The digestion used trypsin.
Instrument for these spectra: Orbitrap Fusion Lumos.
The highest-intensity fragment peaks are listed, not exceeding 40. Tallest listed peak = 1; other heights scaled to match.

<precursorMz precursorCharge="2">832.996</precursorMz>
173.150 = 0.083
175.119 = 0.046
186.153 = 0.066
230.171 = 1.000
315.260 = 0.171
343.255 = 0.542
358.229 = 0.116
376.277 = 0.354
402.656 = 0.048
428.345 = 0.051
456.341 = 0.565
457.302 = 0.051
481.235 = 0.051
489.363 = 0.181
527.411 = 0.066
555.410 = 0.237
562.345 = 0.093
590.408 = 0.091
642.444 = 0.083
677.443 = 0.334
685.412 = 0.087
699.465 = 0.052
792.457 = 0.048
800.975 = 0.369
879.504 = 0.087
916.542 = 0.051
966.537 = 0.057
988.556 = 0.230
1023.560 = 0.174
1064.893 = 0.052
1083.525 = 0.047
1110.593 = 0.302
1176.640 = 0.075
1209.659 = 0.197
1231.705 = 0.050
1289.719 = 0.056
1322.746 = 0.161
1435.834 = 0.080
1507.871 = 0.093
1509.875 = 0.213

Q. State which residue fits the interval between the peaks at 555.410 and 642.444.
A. The gap amounts to 87.034; the matching residue is serine (S) at residue mass 87.032.

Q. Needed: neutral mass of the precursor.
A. 1663.977 Da [(m/z − 1.00728) × 2].

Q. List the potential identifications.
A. (+229.16)-LLVSGSSDSTLK(+229.16)
How sure: high

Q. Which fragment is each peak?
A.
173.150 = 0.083 n/a
175.119 = 0.046 n/a
186.153 = 0.066 n/a
230.171 = 1.000 cleaved tag
315.260 = 0.171 a1
343.255 = 0.542 b1
358.229 = 0.116 n/a
376.277 = 0.354 y1
402.656 = 0.048 n/a
428.345 = 0.051 a2
456.341 = 0.565 b2
457.302 = 0.051 n/a
481.235 = 0.051 n/a
489.363 = 0.181 y2
527.411 = 0.066 a3
555.410 = 0.237 b3
562.345 = 0.093 n/a
590.408 = 0.091 y3
642.444 = 0.083 b4
677.443 = 0.334 y4
685.412 = 0.087 n/a
699.465 = 0.052 b5
792.457 = 0.048 n/a
800.975 = 0.369 n/a
879.504 = 0.087 y6
916.542 = 0.051 n/a
966.537 = 0.057 y7
988.556 = 0.230 b8
1023.560 = 0.174 y8
1064.893 = 0.052 n/a
1083.525 = 0.047 n/a
1110.593 = 0.302 y9
1176.640 = 0.075 b10
1209.659 = 0.197 y10
1231.705 = 0.050 n/a
1289.719 = 0.056 b11
1322.746 = 0.161 y11
1435.834 = 0.080 n/a
1507.871 = 0.093 n/a
1509.875 = 0.213 n/a